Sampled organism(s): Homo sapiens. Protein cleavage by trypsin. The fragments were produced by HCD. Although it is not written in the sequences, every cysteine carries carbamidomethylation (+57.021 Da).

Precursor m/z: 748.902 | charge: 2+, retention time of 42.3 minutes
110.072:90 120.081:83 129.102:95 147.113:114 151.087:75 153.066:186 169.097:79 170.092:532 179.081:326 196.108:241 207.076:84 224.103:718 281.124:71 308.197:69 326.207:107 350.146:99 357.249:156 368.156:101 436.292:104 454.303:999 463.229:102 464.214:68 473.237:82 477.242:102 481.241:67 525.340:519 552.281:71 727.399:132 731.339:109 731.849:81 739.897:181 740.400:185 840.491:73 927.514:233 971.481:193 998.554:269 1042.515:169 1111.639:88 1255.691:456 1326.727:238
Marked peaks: y1 (147.113); y3 (357.249); y4 (454.303); y5 (525.340); y7 (727.399); y8 (840.491); y9 (927.514); y10 (998.554); y11 (1111.639); y13 (1255.691); y14 (1326.727); y1-H2O (129.102); y4-H2O (436.292); b2-H2O (224.103); b3-H2O (281.124); b4-H2O (368.156); b5-H2O (481.241); b6-H2O (552.281); prec-H2O++ (739.897); internal-AP (169.097); internal-PPL (308.197); prec-H2O++ isotope (740.400)
Sequences that fit:
- [Acetyl]-QAGSLASLSDAPPLK (0.99)
PTMs: acetylation on the N-terminus | Calculated monoisotopic mass: 1495.7882 Da | Intensity explained: 65% | Bond coverage: 11 of 14 | Precursor neutral mass: 1495.789 Da